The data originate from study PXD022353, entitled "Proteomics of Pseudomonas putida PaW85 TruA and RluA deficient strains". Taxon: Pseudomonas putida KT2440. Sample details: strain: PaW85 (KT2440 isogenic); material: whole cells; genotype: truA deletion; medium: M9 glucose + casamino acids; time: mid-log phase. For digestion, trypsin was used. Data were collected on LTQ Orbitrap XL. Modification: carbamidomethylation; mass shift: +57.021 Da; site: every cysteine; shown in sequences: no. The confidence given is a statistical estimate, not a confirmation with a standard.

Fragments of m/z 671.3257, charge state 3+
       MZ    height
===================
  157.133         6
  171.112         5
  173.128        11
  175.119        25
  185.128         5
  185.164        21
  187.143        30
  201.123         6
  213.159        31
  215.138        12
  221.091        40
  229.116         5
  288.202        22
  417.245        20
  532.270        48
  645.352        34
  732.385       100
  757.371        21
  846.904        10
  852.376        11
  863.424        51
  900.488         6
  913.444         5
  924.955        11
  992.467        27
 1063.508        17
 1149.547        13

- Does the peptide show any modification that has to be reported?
  No modifications to list.

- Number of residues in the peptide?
  The peptide has 18 residues.

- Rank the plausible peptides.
  YGVDTGKDLAEMSLDELR
Estimated probability: 0.99
Alternative assignments: none

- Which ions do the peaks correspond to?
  {"y6": 732.385, "y7": 863.424, "y4": 532.270, "b2": 221.091, "y5": 645.352, "y8": 992.467, "y1": 175.119, "y2": 288.202, "y3": 417.245, "y9": 1063.508, "b11": 1149.547, "y17^2": 924.955, "internal SL-CO": 173.128, "y15^2": 846.904, "internal LA-CO": 157.133, "internal SL": 201.123, "internal LA": 185.128, "internal DL": 229.116}